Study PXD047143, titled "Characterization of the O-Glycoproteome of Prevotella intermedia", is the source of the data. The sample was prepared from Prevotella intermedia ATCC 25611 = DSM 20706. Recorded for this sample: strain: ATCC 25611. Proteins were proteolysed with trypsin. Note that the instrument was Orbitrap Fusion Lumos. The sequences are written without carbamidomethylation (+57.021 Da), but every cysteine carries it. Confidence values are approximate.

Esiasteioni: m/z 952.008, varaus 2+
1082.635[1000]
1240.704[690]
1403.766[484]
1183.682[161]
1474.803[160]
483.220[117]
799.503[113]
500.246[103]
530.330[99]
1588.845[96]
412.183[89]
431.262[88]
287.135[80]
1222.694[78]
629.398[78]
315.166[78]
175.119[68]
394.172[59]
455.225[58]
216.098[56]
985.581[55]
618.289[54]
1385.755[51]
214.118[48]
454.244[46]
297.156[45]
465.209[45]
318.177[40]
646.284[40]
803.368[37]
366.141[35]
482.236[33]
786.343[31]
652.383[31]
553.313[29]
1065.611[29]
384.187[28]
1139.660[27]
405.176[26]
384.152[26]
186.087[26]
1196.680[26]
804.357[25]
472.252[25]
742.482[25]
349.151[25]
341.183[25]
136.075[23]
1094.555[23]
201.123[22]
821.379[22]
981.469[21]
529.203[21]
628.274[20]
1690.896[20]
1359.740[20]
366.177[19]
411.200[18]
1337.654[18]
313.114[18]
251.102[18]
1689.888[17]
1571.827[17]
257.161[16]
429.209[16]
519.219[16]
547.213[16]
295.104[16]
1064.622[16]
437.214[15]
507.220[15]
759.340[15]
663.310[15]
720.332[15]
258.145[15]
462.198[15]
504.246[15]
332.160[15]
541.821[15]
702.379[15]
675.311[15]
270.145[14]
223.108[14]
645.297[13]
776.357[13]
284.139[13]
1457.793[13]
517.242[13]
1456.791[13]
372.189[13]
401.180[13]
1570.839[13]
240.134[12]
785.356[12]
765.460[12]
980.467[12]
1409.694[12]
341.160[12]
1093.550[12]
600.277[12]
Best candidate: GGVTNAYGTPWGLVVLE(me)R
Certainty: good
Modifications: methylation on E17; Chemical formula: C87H135N23O25; Theoretical neutral mass: 1901.9999 Da; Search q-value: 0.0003; Measured neutral mass: 1902.001 Da
Fragment matches:
* 136.075 = Imm-Y
* 175.119 = y1
* 186.087 = int NA
* 201.123 = int VT
* 214.118 = b3
* 216.098 = int TN
* 240.134 = int GVT-H2O
* 258.145 = int GVT
* 284.139 = int PW
* 287.135 = int TNA
* 297.156 = b4-H2O
* 315.166 = b4
* 318.177 = y2
* 341.160 = int PWG
* 349.151 = int NAY
* 372.189 = int GVTN
* 411.200 = b5-H2O
* 412.183 = b5-NH3
* 429.209 = b5
* 431.262 = y3
* 454.244 = int PWGL
* 472.252 = a6
* 482.236 = b6-H2O
* 483.220 = b6-NH3
* 500.246 = b6
* 530.330 = y4
* 541.821 = y9^2
* 553.313 = int PWGLV
* 629.398 = y5
* 645.297 = b7-H2O
* 646.284 = b7-NH3
* 652.383 = int PWGLVV
* 663.310 = b7
* 720.332 = b8
* 742.482 = y6
* 799.503 = y7
* 803.368 = b9-H2O
* 804.357 = b9-NH3
* 821.379 = b9
* 985.581 = y8
* 1064.622 = y9-H2O
* 1065.611 = y9-NH3
* 1082.635 = y9
* 1183.682 = y10
* 1222.694 = y11-H2O
* 1240.704 = y11
* 1385.755 = y12-H2O
* 1403.766 = y12
* 1456.791 = y13-H2O
* 1457.793 = y13-H2O iso1
* 1474.803 = y13
* 1570.839 = y14-H2O
* 1571.827 = y14-NH3
* 1588.845 = y14
* 1689.888 = y15
* 1690.896 = y15 iso1